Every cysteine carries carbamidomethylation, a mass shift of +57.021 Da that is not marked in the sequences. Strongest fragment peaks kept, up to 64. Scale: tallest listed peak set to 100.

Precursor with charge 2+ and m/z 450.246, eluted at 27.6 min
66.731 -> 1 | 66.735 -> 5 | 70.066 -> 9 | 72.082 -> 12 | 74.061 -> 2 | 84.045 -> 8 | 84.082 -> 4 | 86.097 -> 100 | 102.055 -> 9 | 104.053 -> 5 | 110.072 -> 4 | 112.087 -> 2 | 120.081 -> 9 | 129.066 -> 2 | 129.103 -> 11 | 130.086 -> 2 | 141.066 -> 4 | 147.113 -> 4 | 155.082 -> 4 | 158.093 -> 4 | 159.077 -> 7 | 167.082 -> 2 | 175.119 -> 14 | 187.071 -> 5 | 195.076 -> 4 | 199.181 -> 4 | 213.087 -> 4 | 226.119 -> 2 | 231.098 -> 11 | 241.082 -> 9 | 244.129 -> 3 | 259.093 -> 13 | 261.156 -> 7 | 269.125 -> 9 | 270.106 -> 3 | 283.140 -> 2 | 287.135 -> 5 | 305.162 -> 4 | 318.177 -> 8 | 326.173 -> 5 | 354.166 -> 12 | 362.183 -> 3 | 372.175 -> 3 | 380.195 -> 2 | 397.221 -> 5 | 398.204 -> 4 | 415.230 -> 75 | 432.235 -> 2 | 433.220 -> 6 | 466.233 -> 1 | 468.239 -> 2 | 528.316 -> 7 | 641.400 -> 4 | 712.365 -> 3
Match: EELLPGNK (0.99)
Modified residues: none; Chemical formula: C39H66N10O14; Calculated mass: 898.4760 Da; Backbone bonds with an ion: 6 of 7; Observed mass: 898.477 Da
Fragment assignments:
| m/z | ion |
|---|---|
| 86.097 | L/I immonium |
| 415.230 | y4 |
| 259.093 | b2 |
| 354.166 | b3-H2O |
| 129.103 | y1-H2O |
| 231.098 | a2 |
| 102.055 | a1 |
| 70.066 | P immonium |
| 241.082 | b2-H2O |
| 269.125 | internal PGN |
| 84.045 | E-H2O immonium |
| 318.177 | y3 |
| 528.316 | y5 |
| 261.156 | y2 |
| 397.221 | y4-H2O |
| 147.113 | y1 |
| 398.204 | y4-NH3 |
| 155.082 | internal PG |
| 641.400 | y6 |
| 84.082 | K-NH3 immonium |
| 372.175 | b3 |
| 244.129 | y2-NH3 |
| 130.086 | y1-NH3 |

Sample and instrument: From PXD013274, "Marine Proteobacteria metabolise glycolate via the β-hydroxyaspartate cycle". The sample was obtained from Paracoccus denitrificans PD1222. The digesting enzyme was trypsin. The measurements were made on Q Exactive.